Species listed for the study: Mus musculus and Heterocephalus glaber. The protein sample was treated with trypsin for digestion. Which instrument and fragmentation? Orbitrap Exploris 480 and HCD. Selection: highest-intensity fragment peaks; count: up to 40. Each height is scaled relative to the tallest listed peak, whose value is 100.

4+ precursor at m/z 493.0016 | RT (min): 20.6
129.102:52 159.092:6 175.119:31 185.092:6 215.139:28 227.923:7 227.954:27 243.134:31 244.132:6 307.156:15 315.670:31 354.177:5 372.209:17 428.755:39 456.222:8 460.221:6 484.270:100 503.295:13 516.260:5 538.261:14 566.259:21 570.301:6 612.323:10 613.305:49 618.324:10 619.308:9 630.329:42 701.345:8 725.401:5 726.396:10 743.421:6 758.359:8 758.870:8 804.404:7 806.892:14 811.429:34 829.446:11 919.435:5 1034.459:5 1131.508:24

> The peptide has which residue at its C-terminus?
Lysine, written K.

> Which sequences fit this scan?
IKDPNAAKPDDWDERAK
Reliability: high

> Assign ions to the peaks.
129.10 [y1-H2O+] | 159.09 [imm W] | 354.18 [PNAA internal] | 460.22 [y7++] | 503.30 [y4+] | 538.26 [y14+++] | 566.26 [y9++] | 618.32 [y5+] | 619.31 [y16+++] | 701.35 [y12++] | 758.36 [y13++] | 804.40 [y6+] | 806.89 [y14++] | 919.44 [y7+] | 1034.46 [y8+] | 1131.51 [y9+]

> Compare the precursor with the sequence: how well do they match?
m/z (calc) = 492.9998; error = +3.6 ppm.

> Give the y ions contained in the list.
y4, y5, y6, y7, y8, y9, y12, y13, y14 and y16.

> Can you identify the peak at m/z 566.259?
At m/z 566.259: y9++, corresponding to the last 9 residues (PDDWDERAK), charge 2+.

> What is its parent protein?
Calreticulin (CALR, A0A0N8ESM3, Heterocephalus glaber), residues 208 to 224; number of other genes with the same peptide: 1.